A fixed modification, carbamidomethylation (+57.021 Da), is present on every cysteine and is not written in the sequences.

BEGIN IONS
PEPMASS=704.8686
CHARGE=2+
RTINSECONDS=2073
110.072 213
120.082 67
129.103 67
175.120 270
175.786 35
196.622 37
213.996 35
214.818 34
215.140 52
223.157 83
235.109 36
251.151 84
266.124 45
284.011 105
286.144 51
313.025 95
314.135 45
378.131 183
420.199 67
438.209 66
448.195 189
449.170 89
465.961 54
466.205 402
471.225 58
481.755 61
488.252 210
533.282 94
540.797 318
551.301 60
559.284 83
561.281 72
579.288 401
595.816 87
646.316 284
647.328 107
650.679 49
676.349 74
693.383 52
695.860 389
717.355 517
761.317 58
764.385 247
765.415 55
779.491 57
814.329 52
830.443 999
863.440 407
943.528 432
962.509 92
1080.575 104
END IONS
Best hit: EAQHILASAPTDR, probability 0.99
Theoretical neutral mass: 1407.7106 Da | Matched intensity: 70% | Protein: Pyrroline-5-carboxylate reductase 3 (PYCR3, Q53H96) | Organism: Homo sapiens
Fragment assignments: y8+ = 830.443; y7+ = 717.355; y9+ = 943.528; b4+ = 466.205; b5+ = 579.288; p-H2O++ = 695.860; y10++ = 540.797; y6+ = 646.316; y1+ = 175.120; immonium H = 110.072; y4+ = 488.252; b4-H2O+ = 448.195; y10+ = 1080.575; b4-NH3+ = 449.170; y11-H2O++ = 595.816; int. HI = 251.151; int. HI-CO = 223.157; y5+ = 559.284; b5-H2O+ = 561.281; a4+ = 438.209; y4-NH3+ = 471.225; int. PTD = 314.135; int. QH = 266.124

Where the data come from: This one is from Homo sapiens. Fragmentation by HCD.